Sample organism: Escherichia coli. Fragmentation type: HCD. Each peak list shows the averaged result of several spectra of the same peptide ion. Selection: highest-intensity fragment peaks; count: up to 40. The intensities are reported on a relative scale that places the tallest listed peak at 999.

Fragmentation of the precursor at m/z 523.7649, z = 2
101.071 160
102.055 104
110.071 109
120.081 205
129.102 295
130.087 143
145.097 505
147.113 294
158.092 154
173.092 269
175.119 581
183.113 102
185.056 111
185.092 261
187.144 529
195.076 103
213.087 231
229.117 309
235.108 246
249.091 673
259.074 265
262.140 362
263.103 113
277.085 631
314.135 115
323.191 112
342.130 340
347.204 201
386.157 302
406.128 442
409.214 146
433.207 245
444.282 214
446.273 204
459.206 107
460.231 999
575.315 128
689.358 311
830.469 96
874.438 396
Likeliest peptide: TAGQNEVATR
Est. probability: 99%
Not ruled out: -
Modified residues: none | Elemental formula: C41H71N15O17 | Theoretical neutral mass: 1045.5152 Da | Intensity explained: 28% | Cleavages seen: 7 of 9 | Stretches of unproven order: T1-A2, A8-T9
Explained peaks: 101.071: Imm-Q, 102.055: Imm-E, 145.097: a2, 158.092: y1-NH3, 173.092: b2, 175.119: y1, 347.204: y3, 409.214: y7 2+, 446.273: y4, 575.315: y5, 689.358: y6, 874.438: y8